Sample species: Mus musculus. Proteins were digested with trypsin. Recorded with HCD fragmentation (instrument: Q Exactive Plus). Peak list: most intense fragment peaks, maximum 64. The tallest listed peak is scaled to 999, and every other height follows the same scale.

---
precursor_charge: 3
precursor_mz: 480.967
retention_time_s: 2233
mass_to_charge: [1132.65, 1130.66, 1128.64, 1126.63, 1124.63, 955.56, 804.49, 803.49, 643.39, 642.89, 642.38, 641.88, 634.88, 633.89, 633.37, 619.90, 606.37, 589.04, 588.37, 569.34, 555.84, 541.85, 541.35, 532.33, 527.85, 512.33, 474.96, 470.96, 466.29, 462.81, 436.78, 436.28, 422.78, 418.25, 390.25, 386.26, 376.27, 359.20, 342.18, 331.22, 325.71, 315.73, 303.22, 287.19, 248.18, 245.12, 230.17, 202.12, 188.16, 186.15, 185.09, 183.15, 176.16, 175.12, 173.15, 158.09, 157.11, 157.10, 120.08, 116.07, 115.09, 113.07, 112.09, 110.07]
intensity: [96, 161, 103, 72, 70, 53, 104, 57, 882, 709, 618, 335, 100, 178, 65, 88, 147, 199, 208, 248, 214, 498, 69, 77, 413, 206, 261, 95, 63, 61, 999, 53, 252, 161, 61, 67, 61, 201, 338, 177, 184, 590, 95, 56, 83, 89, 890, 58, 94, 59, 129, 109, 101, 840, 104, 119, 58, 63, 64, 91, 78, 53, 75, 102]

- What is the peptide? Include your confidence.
  [TMT6plex]-TSPK[TMT6plex]PLPSR, firm

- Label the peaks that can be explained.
  112.09 = immonium R-NH3, 157.11 = y_1-H2O, 158.09 = y_1-NH3, 175.12 = y_1, 230.17 = whole tag, 245.12 = y_2-NH3, 303.22 = a_1, 331.22 = b_1, 342.18 = y_3-NH3, 359.20 = y_3, 390.25 = a_2, 418.25 = b_2, 436.78 = b_4^2, 474.96 = precursor-H2O^3, 512.33 = y_7^2, 541.85 = b_6^2, 555.84 = y_8^2, 569.34 = y_5, 633.89 = b_8^2

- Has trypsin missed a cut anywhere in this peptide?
  None were missed.